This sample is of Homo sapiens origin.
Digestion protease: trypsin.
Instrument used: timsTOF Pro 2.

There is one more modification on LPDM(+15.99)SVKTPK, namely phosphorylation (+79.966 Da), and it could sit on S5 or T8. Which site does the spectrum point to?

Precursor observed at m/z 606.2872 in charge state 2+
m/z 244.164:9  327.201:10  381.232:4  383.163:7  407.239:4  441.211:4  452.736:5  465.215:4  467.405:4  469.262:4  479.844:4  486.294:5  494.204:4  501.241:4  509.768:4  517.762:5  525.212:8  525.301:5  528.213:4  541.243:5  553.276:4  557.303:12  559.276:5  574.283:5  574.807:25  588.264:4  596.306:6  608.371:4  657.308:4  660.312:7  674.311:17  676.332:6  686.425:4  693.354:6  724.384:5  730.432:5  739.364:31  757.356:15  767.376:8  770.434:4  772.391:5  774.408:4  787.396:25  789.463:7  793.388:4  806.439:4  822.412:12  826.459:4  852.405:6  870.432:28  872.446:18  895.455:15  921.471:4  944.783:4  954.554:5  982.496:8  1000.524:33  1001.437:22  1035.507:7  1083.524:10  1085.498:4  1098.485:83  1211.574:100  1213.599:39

The fragment evidence, y4+ at 553.276 and b7+ at 787.396, agrees with T8 but not with S5. The modification is assigned to T8: LPDM(+15.99)SVKT(+79.97)PK.

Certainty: 0.95
Peak identities:
244.164	y2+
553.276	y4+
739.364	y6+
1001.437	y8+
1098.485	y9+
787.396	b7+
327.201	y3-H3PO4+
822.412	y7-CH4SO+
1000.524	y9-H3PO4+
541.243	y9-NH3++
870.432	b8-H3PO4+
557.303	p-H3PO4++
1211.574	p+
674.311	internal PDM(+15.99)SVK